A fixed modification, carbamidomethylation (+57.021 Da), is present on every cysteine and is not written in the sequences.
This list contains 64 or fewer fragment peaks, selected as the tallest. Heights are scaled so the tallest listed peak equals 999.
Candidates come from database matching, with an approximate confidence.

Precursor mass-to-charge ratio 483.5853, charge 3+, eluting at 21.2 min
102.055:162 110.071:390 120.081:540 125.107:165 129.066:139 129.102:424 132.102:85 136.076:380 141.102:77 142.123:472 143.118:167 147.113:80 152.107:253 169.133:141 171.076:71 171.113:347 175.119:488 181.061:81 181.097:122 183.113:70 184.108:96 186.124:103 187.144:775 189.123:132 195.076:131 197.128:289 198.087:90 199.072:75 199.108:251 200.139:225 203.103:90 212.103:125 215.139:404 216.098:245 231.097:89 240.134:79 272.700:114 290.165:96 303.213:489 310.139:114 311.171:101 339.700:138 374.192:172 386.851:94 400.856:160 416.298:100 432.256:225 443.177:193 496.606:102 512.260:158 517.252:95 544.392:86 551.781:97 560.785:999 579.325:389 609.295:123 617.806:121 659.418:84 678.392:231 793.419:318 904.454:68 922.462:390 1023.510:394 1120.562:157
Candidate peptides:
* LTNPTEDVFEKR: confident, 99%
Molecular formula: C63H101N17O22; Monoisotopic mass: 1447.7307 Da; Explained intensity: 66%; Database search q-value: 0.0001; Protein match: L-methionine gamma-lyase (mgl_2, C7GAZ7); Residues: 66-77; Taxon: Roseburia intestinalis
Assignments: 560.785 is y(9)²⁺, 187.144 is a(2), 120.081 is immonium F, 303.213 is y(2), 175.119 is y(1), 215.139 is b(2), 1023.510 is y(8), 922.462 is y(7), 579.325 is y(4), 171.113 is PT-CO internal, 793.419 is y(6), 197.128 is b(2)-H2O, 199.108 is PT internal, 216.098 is TN internal, 678.392 is y(5), 432.256 is y(3), 443.177 is PTED internal, 374.192 is y(9)³⁺, 102.055 is immonium E, 512.260 is y(8)²⁺, 1120.562 is y(9), 339.700 is y(5)²⁺, 212.103 is NP internal, 609.295 is y(10)-NH3²⁺, 181.097 is PT-H2O internal, 617.806 is y(10)²⁺, 311.171 is b(3)-H2O, 551.781 is y(9)-H2O²⁺, 290.165 is y(4)²⁺, 184.108 is NP-CO internal, 198.087 is TN-H2O internal, 203.103 is TE-CO internal, 231.097 is TE internal, 904.454 is y(7)-H2O

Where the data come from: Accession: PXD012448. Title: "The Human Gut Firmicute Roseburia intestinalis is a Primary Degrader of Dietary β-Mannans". The origin of the sample is Roseburia intestinalis L1-82. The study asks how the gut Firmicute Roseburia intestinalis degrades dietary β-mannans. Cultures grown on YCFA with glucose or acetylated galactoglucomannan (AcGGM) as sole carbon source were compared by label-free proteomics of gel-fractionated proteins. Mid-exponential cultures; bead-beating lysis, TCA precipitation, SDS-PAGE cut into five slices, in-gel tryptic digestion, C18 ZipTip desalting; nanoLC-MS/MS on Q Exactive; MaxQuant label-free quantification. Recorded for this sample: strain: L1-82; genome: PRJNA30005; medium: YCFA with 0.5% glucose; time: mid-exponential phase. The protease used was trypsin. The measurements used Q Exactive as the mass spectrometer and HCD for fragmentation.